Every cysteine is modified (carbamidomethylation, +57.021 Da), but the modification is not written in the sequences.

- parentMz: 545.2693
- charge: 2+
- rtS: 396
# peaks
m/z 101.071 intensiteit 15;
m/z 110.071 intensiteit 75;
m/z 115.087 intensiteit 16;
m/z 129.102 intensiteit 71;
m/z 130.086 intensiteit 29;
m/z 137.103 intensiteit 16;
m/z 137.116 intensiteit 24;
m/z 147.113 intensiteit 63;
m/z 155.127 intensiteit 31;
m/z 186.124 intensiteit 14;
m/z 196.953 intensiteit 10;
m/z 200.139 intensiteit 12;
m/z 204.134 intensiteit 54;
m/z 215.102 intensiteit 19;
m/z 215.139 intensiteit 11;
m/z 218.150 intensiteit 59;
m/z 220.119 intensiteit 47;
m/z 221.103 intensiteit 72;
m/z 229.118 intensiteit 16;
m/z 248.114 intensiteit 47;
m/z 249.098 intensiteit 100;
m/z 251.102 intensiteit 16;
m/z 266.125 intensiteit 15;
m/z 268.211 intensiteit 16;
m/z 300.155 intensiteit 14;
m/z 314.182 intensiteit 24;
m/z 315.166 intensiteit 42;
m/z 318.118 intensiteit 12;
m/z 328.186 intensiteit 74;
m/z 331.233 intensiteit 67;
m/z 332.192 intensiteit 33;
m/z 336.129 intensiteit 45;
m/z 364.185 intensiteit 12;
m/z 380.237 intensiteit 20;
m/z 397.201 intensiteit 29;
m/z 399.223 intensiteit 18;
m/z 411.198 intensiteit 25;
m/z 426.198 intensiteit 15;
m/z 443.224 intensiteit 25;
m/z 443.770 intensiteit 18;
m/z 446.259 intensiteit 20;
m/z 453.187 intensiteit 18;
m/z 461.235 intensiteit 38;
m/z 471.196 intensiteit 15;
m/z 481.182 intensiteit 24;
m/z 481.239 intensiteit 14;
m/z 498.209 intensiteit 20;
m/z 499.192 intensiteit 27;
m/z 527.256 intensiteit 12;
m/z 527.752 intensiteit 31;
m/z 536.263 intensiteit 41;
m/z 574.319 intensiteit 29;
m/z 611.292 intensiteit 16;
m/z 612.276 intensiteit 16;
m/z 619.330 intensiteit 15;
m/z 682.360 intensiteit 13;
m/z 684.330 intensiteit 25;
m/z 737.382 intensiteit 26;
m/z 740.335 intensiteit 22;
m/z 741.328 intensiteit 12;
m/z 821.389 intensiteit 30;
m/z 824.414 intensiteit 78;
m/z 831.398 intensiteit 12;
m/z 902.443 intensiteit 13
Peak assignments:
101.07	a1
110.07	H immonium
129.10	y1-H2O
130.09	y1-NH3
147.11	y1
186.12	y2-H2O
204.13	y2
248.11	b2-H2O
249.10	b2-NH3
251.10	internal SY
266.13	b2
314.18	y3-H2O
315.17	y3-NH3
332.19	y3
336.13	b3-NH3
364.19	internal SYI
443.22	y4-H2O
461.24	y4
481.24	y8²⁺
498.21	b4-H2O
499.19	b4-NH3
536.26	precursor-H2O²⁺
574.32	y5
611.29	b5-H2O
612.28	b5-NH3
737.38	y6
740.34	b6-H2O
824.41	y7
Sequence: QHSYIEQGK, 0.99
Modifications: none; Formula: C47H72N14O16; Monoisotopic mass: 1088.5251 Da; Backbone bonds with an ion: 8 of 8; From protein: Transcriptional repressor CTCF (CTCF, P49711); Observed mass: 1088.524 Da

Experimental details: The material is from Homo sapiens. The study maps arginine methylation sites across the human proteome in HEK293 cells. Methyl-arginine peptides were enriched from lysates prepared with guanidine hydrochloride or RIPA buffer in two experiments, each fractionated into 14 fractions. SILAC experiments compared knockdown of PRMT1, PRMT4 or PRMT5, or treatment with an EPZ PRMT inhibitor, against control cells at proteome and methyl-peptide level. Recorded for this sample: strain: HEK293; material: cells; extract: total proteome; method: SILAC labelling; fraction: 09. Digestion: trypsin. Precursor fragmentation: HCD.